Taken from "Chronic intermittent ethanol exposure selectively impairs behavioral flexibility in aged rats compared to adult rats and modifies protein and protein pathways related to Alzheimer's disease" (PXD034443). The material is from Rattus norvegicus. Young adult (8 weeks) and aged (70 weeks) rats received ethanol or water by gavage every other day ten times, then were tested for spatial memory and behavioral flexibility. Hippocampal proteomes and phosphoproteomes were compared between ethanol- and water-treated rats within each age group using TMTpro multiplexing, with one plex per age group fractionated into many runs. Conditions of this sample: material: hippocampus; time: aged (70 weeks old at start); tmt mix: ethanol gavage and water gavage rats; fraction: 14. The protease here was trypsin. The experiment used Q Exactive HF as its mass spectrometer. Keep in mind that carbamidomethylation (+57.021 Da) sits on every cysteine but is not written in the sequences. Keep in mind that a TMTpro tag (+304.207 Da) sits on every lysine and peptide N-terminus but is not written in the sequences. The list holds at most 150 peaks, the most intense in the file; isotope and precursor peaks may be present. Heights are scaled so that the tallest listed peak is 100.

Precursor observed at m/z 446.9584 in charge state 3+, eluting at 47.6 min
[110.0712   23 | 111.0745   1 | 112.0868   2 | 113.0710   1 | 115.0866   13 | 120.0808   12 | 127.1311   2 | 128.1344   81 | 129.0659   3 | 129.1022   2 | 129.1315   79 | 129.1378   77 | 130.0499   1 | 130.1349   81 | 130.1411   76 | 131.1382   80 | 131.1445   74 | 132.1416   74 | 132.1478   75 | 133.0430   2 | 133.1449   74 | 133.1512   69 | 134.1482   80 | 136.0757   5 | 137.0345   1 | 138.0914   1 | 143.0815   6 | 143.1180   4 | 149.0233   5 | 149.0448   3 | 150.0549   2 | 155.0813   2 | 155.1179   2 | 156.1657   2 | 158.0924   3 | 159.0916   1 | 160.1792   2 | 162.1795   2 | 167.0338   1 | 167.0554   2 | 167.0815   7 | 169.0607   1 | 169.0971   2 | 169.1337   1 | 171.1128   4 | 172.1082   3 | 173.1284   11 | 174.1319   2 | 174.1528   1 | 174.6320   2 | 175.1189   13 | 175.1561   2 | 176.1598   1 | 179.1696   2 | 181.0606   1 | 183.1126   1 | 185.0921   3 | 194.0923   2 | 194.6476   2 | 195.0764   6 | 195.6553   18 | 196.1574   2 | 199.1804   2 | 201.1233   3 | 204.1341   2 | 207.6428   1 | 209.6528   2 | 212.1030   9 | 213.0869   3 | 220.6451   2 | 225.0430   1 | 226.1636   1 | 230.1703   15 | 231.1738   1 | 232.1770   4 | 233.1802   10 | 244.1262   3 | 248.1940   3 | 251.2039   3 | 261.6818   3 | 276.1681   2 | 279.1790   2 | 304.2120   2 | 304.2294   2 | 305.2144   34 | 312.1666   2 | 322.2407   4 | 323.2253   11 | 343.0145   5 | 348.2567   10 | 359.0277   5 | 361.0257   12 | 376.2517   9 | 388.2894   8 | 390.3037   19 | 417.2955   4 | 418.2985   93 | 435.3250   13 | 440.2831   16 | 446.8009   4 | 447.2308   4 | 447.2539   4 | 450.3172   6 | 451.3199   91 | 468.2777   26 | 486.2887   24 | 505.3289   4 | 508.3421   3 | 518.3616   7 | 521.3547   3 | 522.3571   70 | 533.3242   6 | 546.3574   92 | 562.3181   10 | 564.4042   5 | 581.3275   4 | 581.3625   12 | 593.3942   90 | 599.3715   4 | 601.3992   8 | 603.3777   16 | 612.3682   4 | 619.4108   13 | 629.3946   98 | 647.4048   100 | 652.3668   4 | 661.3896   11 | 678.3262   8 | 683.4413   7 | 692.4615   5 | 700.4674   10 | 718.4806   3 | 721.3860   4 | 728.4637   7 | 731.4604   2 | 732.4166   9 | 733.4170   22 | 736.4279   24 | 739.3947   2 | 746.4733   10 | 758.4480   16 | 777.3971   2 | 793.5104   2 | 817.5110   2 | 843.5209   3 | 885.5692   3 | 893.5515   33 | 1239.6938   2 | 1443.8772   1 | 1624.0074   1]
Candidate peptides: {"IQTVAAK": "almost certain"}
Calculated monoisotopic mass: 1337.8528 Da; Precursor mass error: +0.4 ppm; Share of listed intensity explained: 73%; Bond coverage: 6 of 6; Protein: Cullin-3 (Cul3, B5DF89); Position in protein: 674-680; Species: Rattus norvegicus; Measured neutral mass: 1337.853 Da; Residues the ladder does not order: none
Explained peaks: [(451.3199, "y1"), (226.1636, "y1++"), (522.3571, "y2"), (261.6818, "y2++"), (593.3942, "y3"), (692.4615, "y4"), (793.5104, "y5"), (418.2985, "b1"), (546.3574, "b2"), (647.4048, "b3"), (746.4733, "b4"), (817.5110, "b5"), (505.3289, "y2-NH3"), (629.3946, "b3-H2O"), (728.4637, "b4-H2O"), (390.3037, "a1"), (518.3616, "a2"), (619.4108, "a3"), (718.4806, "a4"), (115.0866, "internal-AA-CO"), (143.0815, "internal-AA"), (143.1180, "internal-VA-CO"), (171.1128, "internal-VA"), (173.1284, "internal-TV-CO"), (183.1126, "internal-TV-H2O"), (201.1233, "internal-TV"), (305.2144, "intact tag"), (127.1311, "tag reporter"), (128.1344, "tag reporter"), (129.1315, "tag reporter"), (129.1378, "tag reporter"), (130.1349, "tag reporter"), (130.1411, "tag reporter"), (131.1382, "tag reporter"), (131.1445, "tag reporter"), (132.1416, "tag reporter"), (132.1478, "tag reporter"), (133.1449, "tag reporter"), (133.1512, "tag reporter"), (134.1482, "tag reporter"), (174.1319, "internal-TV-CO isotope")]